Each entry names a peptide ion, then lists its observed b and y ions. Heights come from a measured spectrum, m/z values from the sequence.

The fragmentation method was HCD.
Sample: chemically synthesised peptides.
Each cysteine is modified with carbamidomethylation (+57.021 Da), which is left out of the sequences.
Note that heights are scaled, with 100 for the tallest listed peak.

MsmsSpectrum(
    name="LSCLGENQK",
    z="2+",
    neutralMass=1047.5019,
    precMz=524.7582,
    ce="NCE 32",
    peaks={147.113: (5, "y1"), 201.123: (21, "b2"), 275.171: (5, "y2"), 361.154: (15, "b3"), 389.214: (16, "y3"), 424.700: (20, "y7^2"), 468.216: (5, "y8^2"), 474.238: (2, "b4"), 518.257: (7, "y4"), 575.278: (100, "y5"), 688.362: (55, "y6"), 848.393: (47, "y7"), 935.425: (50, "y8")}
)

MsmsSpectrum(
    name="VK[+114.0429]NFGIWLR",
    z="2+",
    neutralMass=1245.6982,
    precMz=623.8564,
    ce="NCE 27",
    peaks={175.119: (14, "y1"), 288.203: (8, "y2"), 342.214: (19, "b2"), 456.257: (9, "b3"), 474.282: (20, "y3"), 574.322: (40, "y8^2"), 587.366: (4, "y4"), 603.325: (5, "b4"), 644.388: (28, "y5"), 773.430: (7, "b6"), 791.456: (25, "y6"), 905.499: (100, "y7"), 959.510: (3, "b7"), 1072.594: (3, "b8"), 1147.637: (3, "y8")}
)

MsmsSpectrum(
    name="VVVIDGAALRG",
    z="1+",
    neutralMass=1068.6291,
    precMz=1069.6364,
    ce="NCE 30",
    peaks={199.144: (4, "b2"), 232.140: (2, "y2"), 298.213: (6, "b3"), 345.224: (2, "y3"), 411.297: (2, "b4"), 544.320: (100, "y6"), 654.382: (2, "b7"), 725.419: (5, "b8"), 994.604: (5, "b10")}
)

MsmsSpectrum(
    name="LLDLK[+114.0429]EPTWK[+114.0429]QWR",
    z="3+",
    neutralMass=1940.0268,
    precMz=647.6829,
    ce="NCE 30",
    peaks={175.119: (16, "y1"), 227.175: (25, "b2"), 342.202: (24, "b3"), 361.198: (12, "y2"), 459.241: (8, "y5^2"), 489.257: (18, "y3"), 558.291: (21, "y7^2"), 731.395: (23, "y4"), 743.881: (31, "y9^2"), 800.423: (13, "y10^2"), 857.937: (39, "y11^2"), 914.479: (11, "y12^2"), 917.474: (21, "y5"), 1018.522: (7, "y6"), 1115.574: (100, "y7"), 1244.617: (35, "y8")}
)

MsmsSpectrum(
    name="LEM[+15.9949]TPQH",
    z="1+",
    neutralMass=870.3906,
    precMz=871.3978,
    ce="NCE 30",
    peaks={156.077: (27, "y1"), 243.134: (3, "b2"), 284.135: (3, "y2"), 381.188: (100, "y3"), 390.169: (6, "b3"), 482.236: (14, "y4"), 491.217: (10, "b4"), 629.271: (10, "y5"), 716.328: (4, "b6")}
)

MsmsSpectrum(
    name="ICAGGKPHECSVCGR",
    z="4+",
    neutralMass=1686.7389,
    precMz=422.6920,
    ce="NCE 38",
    peaks={175.119: (20, "y1"), 196.589: (3, "y3^2"), 232.140: (23, "y2"), 246.123: (8, "y4^2"), 274.122: (14, "b2"), 345.159: (2, "b3"), 392.171: (100, "y3"), 491.239: (12, "y4"), 502.705: (13, "y8^2"), 551.232: (14, "y9^2"), 578.271: (10, "y5"), 672.301: (3, "y12^2"), 707.819: (2, "y13^2"), 738.302: (12, "y6"), 867.345: (13, "y7"), 1004.404: (4, "y8"), 1101.456: (9, "y9")}
)